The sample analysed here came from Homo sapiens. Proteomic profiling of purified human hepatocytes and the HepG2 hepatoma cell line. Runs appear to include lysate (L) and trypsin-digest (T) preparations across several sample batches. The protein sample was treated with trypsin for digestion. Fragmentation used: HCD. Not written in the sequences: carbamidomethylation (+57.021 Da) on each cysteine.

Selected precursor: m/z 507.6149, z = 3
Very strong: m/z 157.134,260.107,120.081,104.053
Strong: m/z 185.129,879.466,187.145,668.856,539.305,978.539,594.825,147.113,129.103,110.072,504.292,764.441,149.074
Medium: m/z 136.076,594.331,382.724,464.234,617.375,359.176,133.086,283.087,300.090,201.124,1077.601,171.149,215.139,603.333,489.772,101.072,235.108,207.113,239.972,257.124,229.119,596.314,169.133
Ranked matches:
- ALMQVVDFLSRNK (confidence 99%)
PTMs: none
Theoretical neutral mass: 1519.8181 Da
Intensity explained: 72%
Bonds covered: 9 of 12
Protein match: NIF3-like protein 1 (NIF3L1, Q9GZT8)
Protein positions: 217-229
Taxon: Homo sapiens
Measured neutral mass: 1519.823 Da
Order not shown by the fragments: A1-L2, S10-N12
Assigned peaks: {"a2": 157.13, "int(MQ)": 260.11, "F immonium": 120.08, "M immonium": 104.05, "b2": 185.13, "y7": 879.47, "y11 2+": 668.86, "y9 2+": 539.31, "y8": 978.54, "y10-NH3 2+": 594.83, "y1": 147.11, "y1-H2O": 129.10, "y4": 504.29, "y6": 764.44, "y10-H2O 2+": 594.33, "y6 2+": 382.72, "y5": 617.38, "int(MQV)": 359.18, "int(LS)": 201.12, "y9": 1077.60, "y10 2+": 603.33, "y8 2+": 489.77, "Q immonium": 101.07}